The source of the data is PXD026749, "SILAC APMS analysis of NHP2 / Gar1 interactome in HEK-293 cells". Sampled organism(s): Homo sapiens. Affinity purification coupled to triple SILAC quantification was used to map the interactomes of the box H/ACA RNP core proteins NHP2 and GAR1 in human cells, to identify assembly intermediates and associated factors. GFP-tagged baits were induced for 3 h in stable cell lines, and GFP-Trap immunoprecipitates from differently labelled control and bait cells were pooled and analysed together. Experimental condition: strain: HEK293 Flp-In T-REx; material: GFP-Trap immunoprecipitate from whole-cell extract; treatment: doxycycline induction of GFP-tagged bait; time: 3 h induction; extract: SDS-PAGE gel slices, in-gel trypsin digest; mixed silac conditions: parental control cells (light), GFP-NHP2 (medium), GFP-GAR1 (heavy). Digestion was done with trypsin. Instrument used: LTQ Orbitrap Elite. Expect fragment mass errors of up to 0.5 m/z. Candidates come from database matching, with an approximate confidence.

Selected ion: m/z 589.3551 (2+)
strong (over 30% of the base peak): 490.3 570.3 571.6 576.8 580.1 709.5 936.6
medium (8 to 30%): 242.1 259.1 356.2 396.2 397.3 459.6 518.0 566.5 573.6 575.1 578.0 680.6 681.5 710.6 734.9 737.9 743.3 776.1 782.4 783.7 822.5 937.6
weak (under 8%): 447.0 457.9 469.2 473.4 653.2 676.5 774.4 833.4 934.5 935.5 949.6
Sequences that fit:
#1 IQNLEALLQK(+8.01) | 0.99
Modified residues: a heavy SILAC label on K10
Formula: C46[13C]6H92N12[15N]2O16
Precursor mass error: -0.1 ppm
Matched intensity: 23%
Backbone bonds with an ion: 4 of 9
Protein match: Early endosome antigen 1 (EEA1, Q15075)
Location: 525-534
Order taken from the database: I1-Q2, E5-L7, L8-K10
Annotation:
| m/z | ion |
|---|---|
| 396.2 | y3 |
| 709.5 | y6 |
| 822.5 | y7 |
| 936.6 | y8 |
| 242.1 | b2 |
| 356.2 | b3 |
| 469.2 | b4 |
| 782.4 | b7 |
| 710.6 | y6 M+1 |
| 937.6 | y8 M+1 |